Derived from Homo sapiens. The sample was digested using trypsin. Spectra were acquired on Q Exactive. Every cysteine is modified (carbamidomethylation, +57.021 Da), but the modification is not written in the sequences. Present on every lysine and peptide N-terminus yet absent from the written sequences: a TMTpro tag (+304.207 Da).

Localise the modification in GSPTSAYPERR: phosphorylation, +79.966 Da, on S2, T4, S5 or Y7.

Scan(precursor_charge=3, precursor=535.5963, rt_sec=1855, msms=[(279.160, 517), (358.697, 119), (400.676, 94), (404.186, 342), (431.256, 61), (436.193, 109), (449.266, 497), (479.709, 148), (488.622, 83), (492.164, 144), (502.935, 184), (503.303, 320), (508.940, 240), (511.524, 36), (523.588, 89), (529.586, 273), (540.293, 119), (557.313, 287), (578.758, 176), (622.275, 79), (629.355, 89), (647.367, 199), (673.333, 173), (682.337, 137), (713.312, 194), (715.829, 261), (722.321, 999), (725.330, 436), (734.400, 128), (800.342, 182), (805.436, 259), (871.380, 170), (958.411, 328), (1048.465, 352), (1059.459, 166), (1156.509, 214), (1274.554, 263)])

Placement on Y7 fits y5 at 800.342, b6 at 805.436 and y6 at 871.380; placement on S5 does not. A modification at Y7 accounts for b4 at 647.367, b6 at 805.436 and y7 at 958.411, whereas one at T4 does not. Fits Y7, not S2: b2 at 449.266, b6 at 805.436 and y7 at 958.411. GSPTSAY(+79.97)PERR, with Y7 as the site.

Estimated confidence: very high
Peaks accounted for: y4 2+ 279.16, y5 2+ 400.68, b2-H2O 431.26, y6 2+ 436.19, b2 449.27, y7 2+ 479.71, prec-H3PO4 3+ 502.94, prec-H2O 3+ 529.59, y4 557.31, y9 2+ 578.76, y10 2+ 622.28, b4-H2O 629.36, b4 647.37, b10 2+ 715.83, b5 734.40, y5 800.34, b6 805.44, y6 871.38, y7 958.41, b7 1048.47, y8 1059.46, y9 1156.51, b9 1274.55